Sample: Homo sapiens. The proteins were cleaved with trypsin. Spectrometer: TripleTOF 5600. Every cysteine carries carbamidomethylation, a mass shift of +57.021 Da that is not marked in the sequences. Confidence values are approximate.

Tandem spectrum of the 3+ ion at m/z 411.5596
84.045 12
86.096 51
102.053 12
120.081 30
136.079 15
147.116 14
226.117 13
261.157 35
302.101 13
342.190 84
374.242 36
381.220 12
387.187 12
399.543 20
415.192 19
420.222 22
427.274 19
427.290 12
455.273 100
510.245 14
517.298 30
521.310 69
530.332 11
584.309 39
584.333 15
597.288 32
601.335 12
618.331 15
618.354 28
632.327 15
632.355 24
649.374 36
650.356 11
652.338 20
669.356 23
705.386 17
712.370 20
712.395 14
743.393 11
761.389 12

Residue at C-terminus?
Lysine (K)

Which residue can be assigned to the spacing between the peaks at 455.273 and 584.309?
The residue matching the gap of 129.036 is glutamate (E), residue mass 129.043.

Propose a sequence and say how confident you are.
RQGLEQFINK - very strong, 99%

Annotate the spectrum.
84.05,imm E-H2O
86.10,imm L/I
120.08,imm F
147.12,y1+
261.16,y2+
342.19,b3+
374.24,y3+
455.27,b4+
521.31,y4+
584.31,b5+
632.36,y5-NH3+
649.37,y5+
712.37,b6+
761.39,y6-NH3+

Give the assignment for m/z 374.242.
The signal at m/z 374.242 is annotated y3+: the last 3 residues (INK), charge 1+.

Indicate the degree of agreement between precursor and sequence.
The deviation from the calculated m/z of 411.5630 is -8.4 ppm.